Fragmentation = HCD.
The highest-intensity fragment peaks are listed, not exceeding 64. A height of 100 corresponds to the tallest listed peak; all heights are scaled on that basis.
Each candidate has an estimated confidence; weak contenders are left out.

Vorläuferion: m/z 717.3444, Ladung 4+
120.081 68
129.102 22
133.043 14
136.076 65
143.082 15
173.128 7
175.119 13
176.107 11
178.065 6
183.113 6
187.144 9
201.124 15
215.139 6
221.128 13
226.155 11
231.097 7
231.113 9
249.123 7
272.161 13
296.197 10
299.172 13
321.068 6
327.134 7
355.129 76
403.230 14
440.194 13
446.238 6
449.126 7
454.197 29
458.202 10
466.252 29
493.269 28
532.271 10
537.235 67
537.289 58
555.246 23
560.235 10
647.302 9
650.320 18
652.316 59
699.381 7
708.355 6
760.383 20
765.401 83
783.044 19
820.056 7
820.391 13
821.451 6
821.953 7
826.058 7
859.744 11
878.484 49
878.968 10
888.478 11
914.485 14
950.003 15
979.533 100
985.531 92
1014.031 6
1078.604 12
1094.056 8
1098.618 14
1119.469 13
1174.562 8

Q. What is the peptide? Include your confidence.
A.
  AAFTEC(cam)C(cam)QAADKAAC(cam)LLPKLDELRD [0.99]

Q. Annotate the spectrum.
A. y8 985.531, F immonium 120.081, y8++ 493.269, y6 760.383, y20+++ 783.044, b2 143.082, y17++ 950.003, y9 1098.618, y16++ 914.485, y3 403.230, C(cam) immonium 133.043, y7 888.478, b23+++ 859.744, y4 532.271, y15++ 878.968, y5 647.302, y19++ 1094.056, y14++ 13C 821.953, C(cam)C(cam)Q internal 449.126, y21+++ 826.058, y14++ 821.451, y18++ 1014.031

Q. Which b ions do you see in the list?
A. b2 and b23.

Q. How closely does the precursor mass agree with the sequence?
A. Theory gives m/z 717.3438; the error is then +0.9 ppm.

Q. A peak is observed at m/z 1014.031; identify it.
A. m/z 1014.031 is identified as y18++, representing the last 18 residues (QAADKAACLLPKLDELRD), charge 2+.